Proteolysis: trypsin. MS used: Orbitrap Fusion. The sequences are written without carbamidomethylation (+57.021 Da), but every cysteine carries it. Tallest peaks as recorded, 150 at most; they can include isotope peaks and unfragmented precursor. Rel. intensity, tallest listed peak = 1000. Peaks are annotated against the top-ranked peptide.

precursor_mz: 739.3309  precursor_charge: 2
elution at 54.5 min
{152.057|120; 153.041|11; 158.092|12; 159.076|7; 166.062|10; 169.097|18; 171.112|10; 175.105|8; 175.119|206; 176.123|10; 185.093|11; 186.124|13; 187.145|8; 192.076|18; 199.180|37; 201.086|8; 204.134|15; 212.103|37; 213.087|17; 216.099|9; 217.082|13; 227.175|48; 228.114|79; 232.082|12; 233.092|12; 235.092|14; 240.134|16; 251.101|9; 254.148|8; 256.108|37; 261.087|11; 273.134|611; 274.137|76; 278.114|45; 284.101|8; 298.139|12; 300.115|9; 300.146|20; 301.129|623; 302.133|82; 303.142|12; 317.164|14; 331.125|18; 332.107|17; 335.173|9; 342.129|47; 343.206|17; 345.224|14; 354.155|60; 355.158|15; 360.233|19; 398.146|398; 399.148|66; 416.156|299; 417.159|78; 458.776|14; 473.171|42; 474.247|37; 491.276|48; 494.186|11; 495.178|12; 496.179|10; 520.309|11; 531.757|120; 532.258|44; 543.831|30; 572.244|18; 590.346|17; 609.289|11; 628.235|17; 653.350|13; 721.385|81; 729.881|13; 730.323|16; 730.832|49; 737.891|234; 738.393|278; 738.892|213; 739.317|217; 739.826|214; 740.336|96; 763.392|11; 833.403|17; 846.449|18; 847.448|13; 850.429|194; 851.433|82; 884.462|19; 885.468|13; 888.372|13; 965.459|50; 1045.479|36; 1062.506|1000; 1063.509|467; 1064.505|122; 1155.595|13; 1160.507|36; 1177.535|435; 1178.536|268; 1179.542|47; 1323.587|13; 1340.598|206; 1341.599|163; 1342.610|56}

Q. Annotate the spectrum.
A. 158.092 y(1)-NH3, 175.119 y(1), 176.123 y(1) isotope, 185.093 int(DP-CO), 186.124 int(GK), 213.087 int(DP), 273.134 a(2), 274.137 a(2) isotope, 301.129 b(2), 302.133 b(2) isotope, 317.164 int(MGK), 342.129 int(PDE), 343.206 y(3)-NH3, 360.233 y(3), 398.146 b(3)-H2O, 399.148 b(3)-H2O isotope, 416.156 b(3), 417.159 b(3) isotope, 473.171 int(PDEM), 474.247 y(4)-NH3, 491.276 y(4), 531.757 y(9)++, 532.258 y(9)++ isotope, 590.346 y(5), 628.235 b(5), 721.385 y(6), 730.323 prec-H2O++, 833.403 y(7)-NH3, 850.429 y(7), 851.433 y(7) isotope, 965.459 y(8), 1045.479 y(9)-NH3, 1062.506 y(9), 1063.509 y(9) isotope, 1064.505 y(9) 2nd isotope, 1160.507 y(10)-NH3, 1177.535 y(10), 1178.536 y(10) isotope, 1179.542 y(10) 2nd isotope, 1340.598 y(11), 1341.599 y(11) isotope, 1342.610 y(11) 2nd isotope

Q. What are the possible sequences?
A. HYDPDEMVMGKR [0.99]

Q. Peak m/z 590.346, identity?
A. The peak at m/z 590.346 is the ion y(5), which here means the last 5 residues (VMGKR), charge 1+.

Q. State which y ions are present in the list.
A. y1, y3, y4, y5, y6, y7, y8, y9, y10 and y11.